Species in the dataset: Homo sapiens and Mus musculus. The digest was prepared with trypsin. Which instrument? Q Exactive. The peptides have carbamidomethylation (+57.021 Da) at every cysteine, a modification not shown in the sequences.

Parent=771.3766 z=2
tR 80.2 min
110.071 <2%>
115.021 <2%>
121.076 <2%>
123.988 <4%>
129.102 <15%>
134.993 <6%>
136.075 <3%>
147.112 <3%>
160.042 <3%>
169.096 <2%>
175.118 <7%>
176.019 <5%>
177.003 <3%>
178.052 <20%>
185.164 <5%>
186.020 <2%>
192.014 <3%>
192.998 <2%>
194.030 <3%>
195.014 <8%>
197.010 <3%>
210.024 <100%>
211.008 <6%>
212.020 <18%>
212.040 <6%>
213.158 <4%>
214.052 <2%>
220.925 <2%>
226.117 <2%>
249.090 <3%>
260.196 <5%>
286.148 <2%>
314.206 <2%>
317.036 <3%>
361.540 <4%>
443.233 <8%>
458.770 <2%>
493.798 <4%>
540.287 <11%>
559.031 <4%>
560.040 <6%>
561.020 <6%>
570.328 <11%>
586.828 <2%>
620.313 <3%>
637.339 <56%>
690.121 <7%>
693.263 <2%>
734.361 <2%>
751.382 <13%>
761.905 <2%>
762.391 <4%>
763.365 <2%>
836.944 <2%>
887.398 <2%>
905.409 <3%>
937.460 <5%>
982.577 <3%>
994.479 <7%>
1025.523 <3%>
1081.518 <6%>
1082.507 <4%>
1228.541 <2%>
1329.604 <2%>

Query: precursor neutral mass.
Result 1540.739 Da; calc: (m/z − 1.00728) × 2.

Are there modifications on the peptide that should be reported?
Affirmative: oxidation on M4.

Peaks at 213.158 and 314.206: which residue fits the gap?
Observed difference: 101.048. Matching residue: threonine (T). Residue mass: 101.048.

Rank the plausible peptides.
VLTM(+15.99)SGWNPPPGNR
Assignment confidence: confident

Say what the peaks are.
- y1, 175.12
- y4, 443.23
- y5, 540.29
- y6, 637.34
- y7, 751.38
- y8, 937.46
- y9, 994.48
- y10, 1081.52
- y11, 1228.54
- y12, 1329.60
- b2, 213.16
- b3, 314.21
- b8, 905.41
- y6-17, 620.31
- y7-17, 734.36
- b8-18, 887.40
- a2, 185.16

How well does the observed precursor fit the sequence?
The theoretical value, m/z 771.3801, yields a relative error of -4.5 ppm.

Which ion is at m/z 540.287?
m/z 540.287 is labelled y5, which refers to the last 5 residues (PPGNR), charge 1+.